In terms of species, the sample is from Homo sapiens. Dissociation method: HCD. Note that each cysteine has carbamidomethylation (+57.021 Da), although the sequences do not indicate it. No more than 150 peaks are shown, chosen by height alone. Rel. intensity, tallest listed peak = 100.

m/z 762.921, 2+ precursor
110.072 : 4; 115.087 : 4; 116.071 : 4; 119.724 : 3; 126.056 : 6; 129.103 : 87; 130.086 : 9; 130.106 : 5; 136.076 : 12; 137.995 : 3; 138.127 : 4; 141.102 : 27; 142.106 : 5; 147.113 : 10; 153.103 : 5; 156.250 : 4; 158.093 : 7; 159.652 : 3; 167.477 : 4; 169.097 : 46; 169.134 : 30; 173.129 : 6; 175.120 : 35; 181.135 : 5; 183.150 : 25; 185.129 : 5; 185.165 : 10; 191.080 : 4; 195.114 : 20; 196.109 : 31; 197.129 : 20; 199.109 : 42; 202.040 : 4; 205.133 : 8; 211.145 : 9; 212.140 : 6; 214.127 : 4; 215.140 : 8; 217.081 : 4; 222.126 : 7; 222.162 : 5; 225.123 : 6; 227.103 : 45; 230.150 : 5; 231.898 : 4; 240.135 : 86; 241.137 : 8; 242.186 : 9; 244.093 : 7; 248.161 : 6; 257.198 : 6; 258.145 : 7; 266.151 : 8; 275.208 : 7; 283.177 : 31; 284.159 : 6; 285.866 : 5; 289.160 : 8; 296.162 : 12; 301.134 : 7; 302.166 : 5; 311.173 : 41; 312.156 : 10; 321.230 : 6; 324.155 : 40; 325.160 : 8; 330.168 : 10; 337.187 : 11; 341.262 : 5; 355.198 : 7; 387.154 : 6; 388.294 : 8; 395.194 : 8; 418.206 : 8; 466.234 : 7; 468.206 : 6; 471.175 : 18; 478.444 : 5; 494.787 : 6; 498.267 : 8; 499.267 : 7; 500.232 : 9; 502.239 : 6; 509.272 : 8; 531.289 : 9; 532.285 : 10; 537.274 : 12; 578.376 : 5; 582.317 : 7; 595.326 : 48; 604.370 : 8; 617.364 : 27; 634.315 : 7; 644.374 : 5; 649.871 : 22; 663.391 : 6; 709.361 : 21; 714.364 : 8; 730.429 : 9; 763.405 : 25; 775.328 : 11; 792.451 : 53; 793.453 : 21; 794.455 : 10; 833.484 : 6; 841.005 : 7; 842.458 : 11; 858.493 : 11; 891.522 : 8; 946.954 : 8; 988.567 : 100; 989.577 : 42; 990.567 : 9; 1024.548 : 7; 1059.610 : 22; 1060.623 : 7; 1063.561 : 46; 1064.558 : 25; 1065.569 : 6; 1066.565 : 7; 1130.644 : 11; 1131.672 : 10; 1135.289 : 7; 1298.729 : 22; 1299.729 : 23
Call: PEPAAAPVSTSELKK
Estimated confidence: 99%
Molecular formula: C67H113N17O23; Calculated mass: 1523.8195 Da; Bonds covered: 11 of 14; Source protein: Tyrosine-protein kinase BTK (BTK, Q06187); Position in protein: 204-218; Organism: Homo sapiens; Observed mass: 1523.827 Da
What each peak is: [(988.567, "y9+"), (129.103, "y1-H2O+"), (240.135, "internal PAA"), (792.451, "y7+"), (227.103, "b2+"), (989.577, "y9+ 13C"), (199.109, "a2+"), (311.173, "internal PAAA"), (324.155, "b3+"), (1299.729, "y13+ 13C"), (649.871, "y13++"), (1059.610, "y10+"), (1298.729, "y13+"), (793.453, "y7+ 13C"), (537.274, "b6+"), (296.162, "a3+"), (1130.644, "y11+"), (147.113, "y1+"), (794.455, "y7+ 13C2"), (330.168, "internal SEL"), (312.156, "internal SEL-H2O"), (130.086, "y1-NH3+"), (325.160, "b3+ 13C"), (604.370, "y5+"), (388.294, "y3+"), (891.522, "y8+"), (509.272, "a6+"), (395.194, "b4+"), (266.151, "internal PVS-H2O"), (241.137, "internal PAA 13C"), (634.315, "b7+"), (355.198, "internal APVS"), (1060.623, "y10+ 13C"), (466.234, "b5+"), (275.208, "y2+"), (257.198, "y2-H2O+"), (284.159, "internal PVS"), (494.787, "y9++"), (130.106, "y1-H2O+ 13C")]